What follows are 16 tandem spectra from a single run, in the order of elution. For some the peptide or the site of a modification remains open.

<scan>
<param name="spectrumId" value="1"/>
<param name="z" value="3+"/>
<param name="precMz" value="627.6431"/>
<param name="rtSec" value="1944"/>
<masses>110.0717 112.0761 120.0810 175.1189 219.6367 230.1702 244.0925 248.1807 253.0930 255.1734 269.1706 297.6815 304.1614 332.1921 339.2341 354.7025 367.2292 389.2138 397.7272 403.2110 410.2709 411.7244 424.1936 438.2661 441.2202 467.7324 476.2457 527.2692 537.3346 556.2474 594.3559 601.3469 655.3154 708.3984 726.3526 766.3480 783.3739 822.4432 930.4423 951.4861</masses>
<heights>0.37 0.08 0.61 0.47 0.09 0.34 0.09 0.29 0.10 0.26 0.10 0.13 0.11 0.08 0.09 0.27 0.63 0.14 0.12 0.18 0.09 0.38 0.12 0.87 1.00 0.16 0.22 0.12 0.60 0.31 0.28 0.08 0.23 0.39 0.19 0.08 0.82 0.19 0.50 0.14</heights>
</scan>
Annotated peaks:
175.1189,y1 +R
304.1614,y2 +E
441.2202,y3 +H
556.2474,y4 +D
655.3154,y5 +V
726.3526,y6 +A
783.3739,y7 +G
930.4423,y8 +F
367.2292,b1 +[TMT6plex]-H
438.2661,b2 +A
219.6367,b2 2+
537.3346,b3 +V
269.1706,b3 2+
594.3559,b4 +G
297.6815,b4 2+
708.3984,b5 +N
354.7025,b5 2+
822.4432,b6 +N
411.7244,b6 2+
951.4861,b7 +E
476.2457,b7 2+
424.1936,y3-NH3
766.3480,y7-NH3
403.2110,b6-NH3 2+
467.7324,b7-NH3 2+
339.2341,a1
410.2709,a2
244.0925,NE internal
253.0930,DH internal
110.0717,imm. H
120.0810,imm. F
230.1702,cleaved tag
Rank 1: [TMT6plex]-HAVGNNEFGAVDHER
Assignment confidence: 99%

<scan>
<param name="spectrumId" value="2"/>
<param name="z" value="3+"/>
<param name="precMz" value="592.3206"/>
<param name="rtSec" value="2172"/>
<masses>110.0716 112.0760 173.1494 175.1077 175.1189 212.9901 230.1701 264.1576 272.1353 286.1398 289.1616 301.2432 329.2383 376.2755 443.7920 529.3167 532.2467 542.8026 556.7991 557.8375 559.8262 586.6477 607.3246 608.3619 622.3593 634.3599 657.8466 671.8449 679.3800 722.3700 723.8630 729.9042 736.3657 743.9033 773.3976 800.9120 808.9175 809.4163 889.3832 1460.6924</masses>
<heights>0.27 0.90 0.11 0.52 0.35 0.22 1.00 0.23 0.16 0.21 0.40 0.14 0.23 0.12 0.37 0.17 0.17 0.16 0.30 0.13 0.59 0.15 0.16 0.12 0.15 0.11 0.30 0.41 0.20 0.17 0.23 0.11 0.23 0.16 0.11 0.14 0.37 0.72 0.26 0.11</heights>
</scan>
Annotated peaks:
175.1189,y1 +R
289.1616,y2 +N
532.2467,y4 +NE
889.3832,y7 +PME
723.8630,y10 2+ +AEK[TMT6plex]
329.2383,b1 +[TMT6plex]-V
529.3167,b3 +AE
443.7920,b4 2+ +K[TMT6plex]
557.8375,b6 2+ +PM
622.3593,b7 2+ +E
679.3800,b8 2+ +N
743.9033,b9 2+ +E
272.1353,y2-NH3
301.2432,a1
586.6477,prec-NH3 3+
230.1701,cleaved tag
Rank 1: [TMT6plex]-VAEK[TMT6plex]PMENENR
Assignment confidence: 99%

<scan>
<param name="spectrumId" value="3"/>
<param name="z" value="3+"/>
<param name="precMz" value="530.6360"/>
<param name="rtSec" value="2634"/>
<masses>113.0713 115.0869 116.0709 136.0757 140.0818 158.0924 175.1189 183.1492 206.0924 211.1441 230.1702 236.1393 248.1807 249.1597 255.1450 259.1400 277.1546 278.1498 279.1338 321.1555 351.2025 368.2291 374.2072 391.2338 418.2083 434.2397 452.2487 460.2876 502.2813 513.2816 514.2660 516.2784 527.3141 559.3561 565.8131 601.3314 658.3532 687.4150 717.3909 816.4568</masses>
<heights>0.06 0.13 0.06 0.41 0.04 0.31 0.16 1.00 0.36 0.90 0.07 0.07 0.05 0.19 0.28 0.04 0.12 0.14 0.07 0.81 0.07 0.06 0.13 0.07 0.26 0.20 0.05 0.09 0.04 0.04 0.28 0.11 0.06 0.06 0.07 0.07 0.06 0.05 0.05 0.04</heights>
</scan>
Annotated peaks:
175.1189,y1 +R
460.2876,y4 +AIT
559.3561,y5 +V
687.4150,y6 +Q
816.4568,y7 +E
452.2487,b6 2+
516.2784,b7 2+ +Q
565.8131,b8 2+ +V
601.3314,b9 2+ +A
158.0924,y1-NH3
259.1400,y2-NH3
527.3141,b3-NH3
658.3532,b4-NH3
230.1702,cleaved tag
Rank 1: [TMT6plex]-ARSMVEQVAITR
Assignment confidence: 99%

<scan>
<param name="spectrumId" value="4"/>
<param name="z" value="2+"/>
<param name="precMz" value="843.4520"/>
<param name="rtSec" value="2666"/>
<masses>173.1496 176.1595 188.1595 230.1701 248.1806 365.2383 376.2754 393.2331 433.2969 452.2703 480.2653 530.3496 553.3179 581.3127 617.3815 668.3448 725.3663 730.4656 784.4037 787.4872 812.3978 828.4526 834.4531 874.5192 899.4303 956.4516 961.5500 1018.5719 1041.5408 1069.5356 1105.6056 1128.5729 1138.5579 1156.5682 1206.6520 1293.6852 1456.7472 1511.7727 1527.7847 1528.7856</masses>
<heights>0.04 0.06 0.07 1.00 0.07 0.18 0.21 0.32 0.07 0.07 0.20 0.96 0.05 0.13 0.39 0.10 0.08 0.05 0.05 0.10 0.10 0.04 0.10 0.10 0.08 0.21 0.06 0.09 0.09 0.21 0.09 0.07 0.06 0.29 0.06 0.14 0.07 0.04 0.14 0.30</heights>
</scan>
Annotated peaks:
376.2754,y1 +K[TMT6plex]
433.2969,y2 +G
530.3496,y3 +P
617.3815,y4 +S
730.4656,y5 +L
787.4872,y6 +G
874.5192,y7 +S
961.5500,y8 +S
1018.5719,y9 +G
1105.6056,y10 +S
1206.6520,y11 +T
1293.6852,y12 +S
393.2331,b1 +[TMT6plex]-Y
480.2653,b2 +S
581.3127,b3 +T
668.3448,b4 +S
725.3663,b5 +G
812.3978,b6 +S
899.4303,b7 +S
956.4516,b8 +G
1069.5356,b9 +L
1156.5682,b10 +S
1138.5579,b10-H2O
365.2383,a1
452.2703,a2
784.4037,a6
1041.5408,a9
1128.5729,a10
834.4531,prec-H2O 2+
230.1701,cleaved tag
Rank 1: [TMT6plex]-YSTSGSSGLSPGK[TMT6plex]
Assignment confidence: 99%

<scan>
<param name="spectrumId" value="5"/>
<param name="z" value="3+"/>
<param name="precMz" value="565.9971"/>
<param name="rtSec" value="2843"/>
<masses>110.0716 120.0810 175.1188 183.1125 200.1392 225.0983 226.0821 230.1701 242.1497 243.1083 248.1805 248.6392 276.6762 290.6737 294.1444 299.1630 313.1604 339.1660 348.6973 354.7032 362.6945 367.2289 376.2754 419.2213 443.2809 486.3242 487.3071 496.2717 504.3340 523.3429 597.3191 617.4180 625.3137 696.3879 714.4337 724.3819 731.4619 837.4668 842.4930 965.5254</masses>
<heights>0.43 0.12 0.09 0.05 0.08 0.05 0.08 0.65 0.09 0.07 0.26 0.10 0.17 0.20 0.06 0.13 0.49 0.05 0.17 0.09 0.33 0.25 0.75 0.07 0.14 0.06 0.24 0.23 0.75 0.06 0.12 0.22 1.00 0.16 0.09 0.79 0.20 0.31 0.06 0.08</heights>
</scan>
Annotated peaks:
376.2754,y1 +K[TMT6plex]
504.3340,y2 +Q
617.4180,y3 +L
731.4619,y4 +N
367.2289,b1 +[TMT6plex]-H
496.2717,b2 +E
248.6392,b2 2+
625.3137,b3 +E
313.1604,b3 2+
724.3819,b4 +V
362.6945,b4 2+
837.4668,b5 +L
965.5254,b6 +Q
486.3242,y2-H2O
487.3071,y2-NH3
714.4337,y4-NH3
842.4930,y5-NH3
597.3191,a3
696.3879,a4
242.1497,LQ internal
243.1083,QN internal
110.0716,imm. H
230.1701,cleaved tag
Rank 1: [TMT6plex]-HEEVLQNLQK[TMT6plex]
Assignment confidence: 99%

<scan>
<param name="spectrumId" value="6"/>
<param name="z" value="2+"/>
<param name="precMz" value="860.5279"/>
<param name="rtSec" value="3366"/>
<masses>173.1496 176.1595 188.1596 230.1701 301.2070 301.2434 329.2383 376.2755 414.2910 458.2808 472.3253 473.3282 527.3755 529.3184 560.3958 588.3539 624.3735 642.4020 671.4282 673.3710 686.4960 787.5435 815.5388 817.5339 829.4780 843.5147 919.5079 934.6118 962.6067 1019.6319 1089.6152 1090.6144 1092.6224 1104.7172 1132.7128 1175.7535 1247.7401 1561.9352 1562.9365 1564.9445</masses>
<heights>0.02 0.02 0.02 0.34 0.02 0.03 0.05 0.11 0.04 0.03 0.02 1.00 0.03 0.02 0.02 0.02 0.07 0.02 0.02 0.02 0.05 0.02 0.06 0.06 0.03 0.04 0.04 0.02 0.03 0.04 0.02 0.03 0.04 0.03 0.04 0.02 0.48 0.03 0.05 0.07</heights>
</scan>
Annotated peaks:
376.2755,y1 +K[TMT6plex]
473.3282,y2 +P
588.3539,y3 +D
329.2383,b1 +[TMT6plex]-V
686.4960,b2 +K[TMT6plex]
815.5388,b3 +E
962.6067,b4 +F
1019.6319,b5 +G
1132.7128,b6 +I
1247.7401,b7 +D
624.3735,b7 2+
301.2434,a1
787.5435,a3
934.6118,a4
1104.7172,a6
230.1701,cleaved tag
Rank 1: [TMT6plex]-VK[TMT6plex]EFGIDPK[TMT6plex]
Assignment confidence: 99%

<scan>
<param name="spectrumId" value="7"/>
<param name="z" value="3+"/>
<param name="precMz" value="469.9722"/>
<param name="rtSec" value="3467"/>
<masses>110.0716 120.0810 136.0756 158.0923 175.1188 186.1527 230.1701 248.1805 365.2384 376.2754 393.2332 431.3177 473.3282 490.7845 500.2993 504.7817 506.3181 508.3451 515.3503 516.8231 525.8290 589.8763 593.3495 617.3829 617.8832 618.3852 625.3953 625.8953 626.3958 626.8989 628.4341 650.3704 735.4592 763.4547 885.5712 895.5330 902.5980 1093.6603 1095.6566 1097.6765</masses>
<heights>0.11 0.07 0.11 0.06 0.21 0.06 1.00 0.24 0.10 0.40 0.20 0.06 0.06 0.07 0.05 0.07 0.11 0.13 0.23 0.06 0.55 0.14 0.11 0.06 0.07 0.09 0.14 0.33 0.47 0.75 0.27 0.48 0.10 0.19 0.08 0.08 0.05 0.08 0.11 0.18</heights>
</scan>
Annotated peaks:
376.2754,y1 +K[TMT6plex]
902.5980,y6
508.3451,y7 2+ +I
393.2332,b1 +[TMT6plex]-Y
506.3181,b2 +I
593.3495,b3 +S
650.3704,b4 +G
763.4547,b5 +I
516.8231,b7 2+ +LR
515.3503,y2-NH3
628.4341,y3-NH3
885.5712,y6-NH3
365.2384,a1
735.4592,a5
136.0756,imm. Y
230.1701,cleaved tag
Rank 1: [TMT6plex]-YISGILRK[TMT6plex]
Assignment confidence: 80%
Other contenders: [TMT6plex]-YISGLLRK[TMT6plex] - 20%

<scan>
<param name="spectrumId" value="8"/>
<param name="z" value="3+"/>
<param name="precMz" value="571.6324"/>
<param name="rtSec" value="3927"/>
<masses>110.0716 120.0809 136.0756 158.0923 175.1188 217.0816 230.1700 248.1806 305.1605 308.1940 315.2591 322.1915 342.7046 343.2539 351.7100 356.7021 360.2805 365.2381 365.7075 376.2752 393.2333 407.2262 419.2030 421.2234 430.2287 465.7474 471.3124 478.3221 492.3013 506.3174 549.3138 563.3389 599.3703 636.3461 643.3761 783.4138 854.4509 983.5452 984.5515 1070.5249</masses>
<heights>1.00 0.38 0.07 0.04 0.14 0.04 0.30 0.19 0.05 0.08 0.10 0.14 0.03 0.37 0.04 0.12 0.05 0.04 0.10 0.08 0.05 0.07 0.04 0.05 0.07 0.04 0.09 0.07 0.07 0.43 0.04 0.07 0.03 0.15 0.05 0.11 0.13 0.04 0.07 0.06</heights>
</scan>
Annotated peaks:
175.1188,y1 +R
549.3138,y4 +INF
636.3461,y5 +S
783.4138,y6 +F
854.4509,y7 +A
1070.5249,y9 +SE
343.2539,b1 +[TMT6plex]-L
506.3174,b2 +Y
643.3761,b3 +H
365.7075,b4 2+ +S
430.2287,b5 2+ +E
465.7474,b6 2+ +A
158.0923,y1-NH3
305.1605,y2-NH3
419.2030,y3-NH3
356.7021,b4-H2O 2+
421.2234,b5-H2O 2+
315.2591,a1
478.3221,a2
217.0816,SE internal
110.0716,imm. H
120.0809,imm. F
136.0756,imm. Y
230.1700,cleaved tag
Rank 1: [TMT6plex]-LYHSEAFSINFR
Assignment confidence: 99%

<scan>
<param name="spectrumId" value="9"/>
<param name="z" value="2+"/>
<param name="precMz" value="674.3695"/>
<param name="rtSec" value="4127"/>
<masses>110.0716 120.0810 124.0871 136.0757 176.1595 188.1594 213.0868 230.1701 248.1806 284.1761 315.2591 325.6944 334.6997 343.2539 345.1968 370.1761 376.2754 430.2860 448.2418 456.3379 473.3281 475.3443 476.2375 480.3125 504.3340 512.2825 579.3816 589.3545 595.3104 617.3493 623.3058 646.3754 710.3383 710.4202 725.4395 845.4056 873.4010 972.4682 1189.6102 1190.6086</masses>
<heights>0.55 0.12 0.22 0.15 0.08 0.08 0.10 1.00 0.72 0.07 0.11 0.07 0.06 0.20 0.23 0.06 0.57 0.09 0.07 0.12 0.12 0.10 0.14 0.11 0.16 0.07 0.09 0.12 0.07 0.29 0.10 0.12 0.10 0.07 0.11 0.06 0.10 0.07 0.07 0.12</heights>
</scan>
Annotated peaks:
376.2754,y1 +K[TMT6plex]
475.3443,y2 +V
725.4395,y4 +SY
345.1968,b1 +[TMT6plex]-D
476.2375,b2 +M
623.3058,b3 +F
710.3383,b4 +S
873.4010,b5 +Y
972.4682,b6 +V
448.2418,a2
595.3104,a3
845.4056,a5
120.0810,imm. F
136.0757,imm. Y
230.1701,cleaved tag
Rank 1: [TMT6plex]-DMFSYVK[TMT6plex]
Assignment confidence: 99%

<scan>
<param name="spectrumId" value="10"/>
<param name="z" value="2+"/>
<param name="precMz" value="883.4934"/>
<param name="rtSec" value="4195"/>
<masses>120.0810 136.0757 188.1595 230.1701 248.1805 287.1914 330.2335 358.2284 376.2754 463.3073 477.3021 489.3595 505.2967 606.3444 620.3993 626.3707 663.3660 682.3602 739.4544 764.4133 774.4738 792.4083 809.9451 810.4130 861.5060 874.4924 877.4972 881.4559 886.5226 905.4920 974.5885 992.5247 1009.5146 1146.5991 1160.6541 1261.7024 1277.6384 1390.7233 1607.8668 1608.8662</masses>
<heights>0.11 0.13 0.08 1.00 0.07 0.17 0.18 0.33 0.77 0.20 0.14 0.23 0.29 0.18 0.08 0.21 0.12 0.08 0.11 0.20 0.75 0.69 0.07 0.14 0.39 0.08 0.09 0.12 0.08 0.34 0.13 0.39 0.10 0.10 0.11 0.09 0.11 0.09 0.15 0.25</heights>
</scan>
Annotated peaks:
774.4738,y8
287.1914,b1 +[TMT6plex]-G
358.2284,b2 +A
992.5247,b8
1390.7233,y14-H2O
330.2335,a2
874.4924,prec-H2O 2+
136.0757,imm. Y
230.1701,cleaved tag
Rank 1: [TMT6plex]-GAMYLLGGLTAGGVTR
Assignment confidence: 60%
Other contenders: [TMT6plex]-FLYQLHETEK[TMT6plex] - 15%

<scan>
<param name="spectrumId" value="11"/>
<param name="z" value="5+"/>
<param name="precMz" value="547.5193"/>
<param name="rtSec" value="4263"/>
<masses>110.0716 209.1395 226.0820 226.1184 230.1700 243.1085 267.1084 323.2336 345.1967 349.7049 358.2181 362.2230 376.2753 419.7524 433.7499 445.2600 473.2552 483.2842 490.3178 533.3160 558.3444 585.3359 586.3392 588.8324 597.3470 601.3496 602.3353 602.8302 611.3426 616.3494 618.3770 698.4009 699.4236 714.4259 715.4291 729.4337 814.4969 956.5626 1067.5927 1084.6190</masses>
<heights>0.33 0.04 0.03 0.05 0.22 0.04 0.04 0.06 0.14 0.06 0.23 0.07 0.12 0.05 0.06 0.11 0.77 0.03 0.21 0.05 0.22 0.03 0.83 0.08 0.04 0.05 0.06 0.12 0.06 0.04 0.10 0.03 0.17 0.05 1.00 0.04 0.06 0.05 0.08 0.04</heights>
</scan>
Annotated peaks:
376.2753,y1 +K[TMT6plex]
490.3178,y2 +N
618.3770,y3 +Q
715.4291,y4 +P
358.2181,y4 2+
814.4969,y5 +V
345.1967,b1 +[TMT6plex]-D
473.2552,b2 +Q
586.3392,b3 +L
699.4236,b4 +I
601.3496,y3-NH3
698.4009,y4-NH3
349.7049,y4-NH3 2+
445.2600,a2
558.3444,a3
226.1184,PQ internal
243.1085,QN internal
267.1084,EH internal
616.3494,K[TMT6plex]EE internal
729.4337,LK[TMT6plex]EE internal
110.0716,imm. H
230.1700,cleaved tag
Rank 1: [TMT6plex]-DQLIQNLLK[TMT6plex]EEHVPQNK[TMT6plex]
Assignment confidence: 99%

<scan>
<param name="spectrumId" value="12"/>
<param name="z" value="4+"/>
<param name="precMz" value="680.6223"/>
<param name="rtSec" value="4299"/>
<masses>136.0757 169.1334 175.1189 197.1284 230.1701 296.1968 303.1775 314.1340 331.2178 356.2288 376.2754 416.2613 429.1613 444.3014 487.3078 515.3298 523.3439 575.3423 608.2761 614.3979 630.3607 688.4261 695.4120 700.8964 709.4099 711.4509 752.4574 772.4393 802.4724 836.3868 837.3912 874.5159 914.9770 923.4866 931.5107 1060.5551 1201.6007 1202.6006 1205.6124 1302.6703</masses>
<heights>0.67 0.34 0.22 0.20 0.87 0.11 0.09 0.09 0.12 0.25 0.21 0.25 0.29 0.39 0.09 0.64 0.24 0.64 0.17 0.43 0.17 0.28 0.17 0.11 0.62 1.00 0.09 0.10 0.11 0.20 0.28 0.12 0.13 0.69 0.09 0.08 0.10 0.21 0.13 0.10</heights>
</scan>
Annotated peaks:
175.1189,y1 +R
303.1775,y2 +Q
416.2613,y3 +L
515.3298,y4 +V
614.3979,y5 +V
711.4509,y6 +P
356.2288,y6 2+
874.5159,y7 +Y
1205.6124,y10 +TDD
1302.6703,y11 +P
331.2178,b1 +[TMT6plex]-T
444.3014,b2 +L
575.3423,b3 +M
688.4261,b4 +L
802.4724,b5 +N
931.5107,b6 +E
1060.5551,b7 +E
709.4099,b8 2+ +K[TMT6plex]
923.4866,b12 2+
700.8964,b8-NH3 2+
914.9770,b12-NH3 2+
169.1334,PV-CO internal
197.1284,PV internal
296.1968,PVV internal
314.1340,PTD internal
429.1613,PTDD internal
487.3078,EK[TMT6plex] internal
136.0757,imm. Y
230.1701,cleaved tag
Rank 1: [TMT6plex]-TLMLNEEK[TMT6plex]PTDDYPVVLQR
Assignment confidence: 99%

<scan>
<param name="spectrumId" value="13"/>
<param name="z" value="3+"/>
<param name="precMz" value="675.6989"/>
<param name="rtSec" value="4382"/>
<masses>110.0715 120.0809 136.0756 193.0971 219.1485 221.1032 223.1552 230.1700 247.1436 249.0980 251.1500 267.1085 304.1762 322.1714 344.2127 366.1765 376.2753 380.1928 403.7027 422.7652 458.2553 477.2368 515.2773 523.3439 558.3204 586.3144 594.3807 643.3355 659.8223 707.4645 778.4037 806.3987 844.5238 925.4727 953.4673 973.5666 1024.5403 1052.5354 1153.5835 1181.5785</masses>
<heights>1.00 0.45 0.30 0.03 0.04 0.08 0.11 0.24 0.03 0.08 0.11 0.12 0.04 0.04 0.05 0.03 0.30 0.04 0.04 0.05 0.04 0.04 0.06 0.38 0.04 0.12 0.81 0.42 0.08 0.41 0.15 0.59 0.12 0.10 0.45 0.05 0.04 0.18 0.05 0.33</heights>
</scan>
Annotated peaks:
376.2753,y1 +K[TMT6plex]
953.4673,y6
477.2368,y6 2+
1024.5403,y7 +A
659.8223,y9 2+ +M[Oxidation]F
707.4645,b4
586.3144,b8 2+
223.1552,y2-H2O 2+
1153.5835,y8-H2O
110.0715,imm. H
120.0809,imm. F
230.1700,cleaved tag
Rank 1: [TMT6plex]-QHVLM[Oxidation]FAVFDESK[TMT6plex]
Assignment confidence: 60%
Other contenders: [TMT6plex]-SSESWFSRWLPGK[TMT6plex] - 10%

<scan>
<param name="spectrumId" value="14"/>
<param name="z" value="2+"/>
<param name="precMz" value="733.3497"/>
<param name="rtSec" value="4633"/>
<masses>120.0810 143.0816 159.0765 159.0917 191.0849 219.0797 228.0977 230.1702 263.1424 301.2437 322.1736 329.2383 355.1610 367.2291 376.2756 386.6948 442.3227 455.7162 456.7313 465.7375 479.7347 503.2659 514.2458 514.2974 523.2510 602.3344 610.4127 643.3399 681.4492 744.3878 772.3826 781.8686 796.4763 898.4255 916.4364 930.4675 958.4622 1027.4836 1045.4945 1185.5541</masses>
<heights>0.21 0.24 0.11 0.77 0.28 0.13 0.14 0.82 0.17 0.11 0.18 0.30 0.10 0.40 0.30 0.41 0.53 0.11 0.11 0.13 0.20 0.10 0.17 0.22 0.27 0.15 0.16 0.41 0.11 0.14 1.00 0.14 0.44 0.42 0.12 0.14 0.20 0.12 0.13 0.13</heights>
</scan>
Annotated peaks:
263.1424,y2 +ML
367.2291,b1 +[TMT6plex]-H
514.2974,b2 +F
643.3399,b3 +E
772.3826,b4 +E
958.4622,b5 +W
479.7347,b5 2+
1045.4945,b6 +S
523.2510,b6 2+
1027.4836,b6-H2O
514.2458,b6-H2O 2+
1185.5541,b8-H2O
744.3878,a4
930.4675,a5
159.0765,SA internal
191.0849,SM-CO internal
219.0797,SM internal
120.0810,imm. F
159.0917,imm. W
230.1702,cleaved tag
Rank 1: [TMT6plex]-HFEEWSASML
Assignment confidence: 99%

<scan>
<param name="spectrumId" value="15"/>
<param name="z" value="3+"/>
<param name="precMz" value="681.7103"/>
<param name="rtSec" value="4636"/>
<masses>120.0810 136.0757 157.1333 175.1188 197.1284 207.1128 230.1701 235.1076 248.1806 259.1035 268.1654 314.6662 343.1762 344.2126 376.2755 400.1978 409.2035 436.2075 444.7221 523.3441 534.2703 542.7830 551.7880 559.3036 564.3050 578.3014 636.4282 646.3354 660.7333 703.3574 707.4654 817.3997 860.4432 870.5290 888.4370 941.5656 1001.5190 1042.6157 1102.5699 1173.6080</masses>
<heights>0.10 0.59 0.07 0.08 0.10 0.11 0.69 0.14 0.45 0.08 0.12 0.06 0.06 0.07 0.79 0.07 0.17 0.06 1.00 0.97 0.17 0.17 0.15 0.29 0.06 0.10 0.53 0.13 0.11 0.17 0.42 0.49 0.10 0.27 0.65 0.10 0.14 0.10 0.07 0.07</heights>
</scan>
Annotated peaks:
376.2755,y1 +K[TMT6plex]
523.3441,y2 +F
636.4282,y3 +L
707.4654,y4 +A
870.5290,y5 +Y
941.5656,y6 +A
1042.6157,y7 +T
344.2126,b1 +[TMT6plex]-N
559.3036,b3 +SQ
646.3354,b4 +S
703.3574,b5 +G
817.3997,b6 +N
888.4370,b7 +A
1001.5190,b8 +L
1102.5699,b9 +T
1173.6080,b10 +A
860.4432,a7
207.1128,AY-CO internal
235.1076,AY internal
259.1035,SGN internal
120.0810,imm. F
136.0757,imm. Y
230.1701,cleaved tag
Rank 1: [TMT6plex]-NSQSGNALTAYALFK[TMT6plex]
Assignment confidence: 99%

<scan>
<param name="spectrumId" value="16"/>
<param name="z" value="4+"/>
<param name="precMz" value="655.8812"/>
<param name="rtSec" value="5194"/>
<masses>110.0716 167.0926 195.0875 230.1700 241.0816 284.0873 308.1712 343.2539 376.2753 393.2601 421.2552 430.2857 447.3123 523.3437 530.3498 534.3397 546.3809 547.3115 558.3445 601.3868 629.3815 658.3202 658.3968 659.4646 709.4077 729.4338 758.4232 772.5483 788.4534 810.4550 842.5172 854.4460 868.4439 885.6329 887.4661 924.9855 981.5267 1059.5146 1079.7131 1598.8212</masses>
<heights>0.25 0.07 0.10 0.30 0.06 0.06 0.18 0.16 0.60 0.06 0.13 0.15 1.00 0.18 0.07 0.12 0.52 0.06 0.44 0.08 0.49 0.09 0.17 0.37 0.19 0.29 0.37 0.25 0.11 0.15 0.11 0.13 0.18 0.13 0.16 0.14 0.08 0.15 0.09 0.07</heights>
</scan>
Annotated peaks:
376.2753,y1 +K[TMT6plex]
447.3123,y2 +A
546.3809,y3 +V
659.4646,y4 +L
772.5483,y5 +L
885.6329,y6 +L
1079.7131,y8 +GH
343.2539,b1 +[TMT6plex]-I
430.2857,b2 +S
558.3445,b3 +Q
629.3815,b4 +A
758.4232,b5 +E
887.4661,b6 +E
1059.5146,b8 +GD
1598.8212,b13
868.4439,b14 2+ +H
924.9855,b15 2+ +L
981.5267,b16 2+ +L
530.3498,a3
601.3868,a4
167.0926,GH-CO internal
195.0875,GH internal
308.1712,LGH internal
421.2552,LLGH internal
110.0716,imm. H
230.1700,cleaved tag
Rank 1: [TMT6plex]-ISQAEEGDQQLLGHLLLVAK[TMT6plex]
Assignment confidence: 99%
Probable second peptide in the scan: [TMT6plex]-LSVEALNSLTGEFK[TMT6plex] [z=3] - y2 523.3437, b4 658.3968, y4 709.4077, b5 729.4338, y5 810.4550, b6 842.5172

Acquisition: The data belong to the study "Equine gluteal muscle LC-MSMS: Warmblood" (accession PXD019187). Biological source: Equus caballus. Recorded for this sample: strain: Warmblood; material: gluteus medius muscle; mixed groups: myofibrillar myopathy and control horses in one TMT10 set; extract: RIPA buffer protein extract, tryptic peptides. Enzymatic digestion was performed using trypsin. The peptides were measured on Q Exactive HF.